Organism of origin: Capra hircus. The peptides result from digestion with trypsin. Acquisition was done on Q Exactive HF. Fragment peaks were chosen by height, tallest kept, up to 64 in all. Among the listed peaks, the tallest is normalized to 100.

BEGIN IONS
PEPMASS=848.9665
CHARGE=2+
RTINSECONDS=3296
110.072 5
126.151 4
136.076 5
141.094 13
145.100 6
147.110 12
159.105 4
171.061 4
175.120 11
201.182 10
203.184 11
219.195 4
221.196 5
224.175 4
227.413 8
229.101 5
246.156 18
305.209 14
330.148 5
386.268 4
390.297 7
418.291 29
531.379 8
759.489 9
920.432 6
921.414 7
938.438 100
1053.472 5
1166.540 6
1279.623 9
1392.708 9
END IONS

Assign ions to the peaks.
938.438 y8
418.291 b1
246.156 y2
175.120 y1
1279.623 y11
759.489 b4
531.379 b2
921.414 y8-NH3
390.297 a1
920.432 y8-H2O
1166.540 y10
229.101 internal PM
330.148 internal PMT
1053.472 y9

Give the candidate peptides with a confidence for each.
1. (+304.21)-IILDPMTFSEAR: 0.99

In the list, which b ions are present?
b1, b2 and b4.

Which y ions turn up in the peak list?
y1, y2, y8, y9, y10 and y11.

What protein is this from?
Catenin alpha-2 (A0A452G908), residues 300 to 311 (other genes whose proteins hold it: 2).

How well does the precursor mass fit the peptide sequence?
The calculated m/z equals 848.9659; accordingly, the error equals +0.7 ppm.